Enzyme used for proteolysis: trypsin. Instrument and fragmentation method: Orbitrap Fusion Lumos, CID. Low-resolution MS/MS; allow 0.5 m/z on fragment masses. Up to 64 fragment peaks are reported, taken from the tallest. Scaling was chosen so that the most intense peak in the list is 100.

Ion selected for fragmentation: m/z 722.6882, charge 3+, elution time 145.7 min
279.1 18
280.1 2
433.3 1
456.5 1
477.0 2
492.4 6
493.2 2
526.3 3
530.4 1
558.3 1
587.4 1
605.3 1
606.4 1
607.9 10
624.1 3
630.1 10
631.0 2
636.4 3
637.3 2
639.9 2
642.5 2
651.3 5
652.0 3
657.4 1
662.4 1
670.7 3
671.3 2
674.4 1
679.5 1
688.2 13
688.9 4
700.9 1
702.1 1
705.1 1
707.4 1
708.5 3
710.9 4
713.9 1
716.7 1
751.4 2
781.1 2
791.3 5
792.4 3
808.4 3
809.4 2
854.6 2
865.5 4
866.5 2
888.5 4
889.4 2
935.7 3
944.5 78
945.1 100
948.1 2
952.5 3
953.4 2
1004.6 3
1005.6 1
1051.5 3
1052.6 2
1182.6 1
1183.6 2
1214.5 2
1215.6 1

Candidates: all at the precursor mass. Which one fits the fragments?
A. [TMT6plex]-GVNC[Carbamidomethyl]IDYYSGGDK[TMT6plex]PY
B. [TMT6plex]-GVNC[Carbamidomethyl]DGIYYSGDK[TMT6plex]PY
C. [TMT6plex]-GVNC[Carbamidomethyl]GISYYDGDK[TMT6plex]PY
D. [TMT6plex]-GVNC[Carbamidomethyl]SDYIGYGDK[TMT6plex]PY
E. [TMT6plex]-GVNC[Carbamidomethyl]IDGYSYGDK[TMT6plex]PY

Answer: A
Matched ions (b and y): 14 for A, 6 for B, 5 for C, 5 for D and 8 for E.

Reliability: confident
Fragment annotation:
279.1	y2
636.4	y3
808.4	y5
865.5	y6
952.5	y7
477.0	y7 2+
639.9	y9 2+
888.5	b6
1051.5	b7
526.3	b7 2+
607.9	b8 2+
651.3	b9 2+
708.5	b11 2+
944.5	b13 2+
791.3	y5-NH3
688.2	y10-H2O 2+
637.3	y3 iso1
792.4	y5-NH3 iso1
866.5	y6 iso1
889.4	b6 iso1
953.4	y7 iso1
1052.6	b7 iso1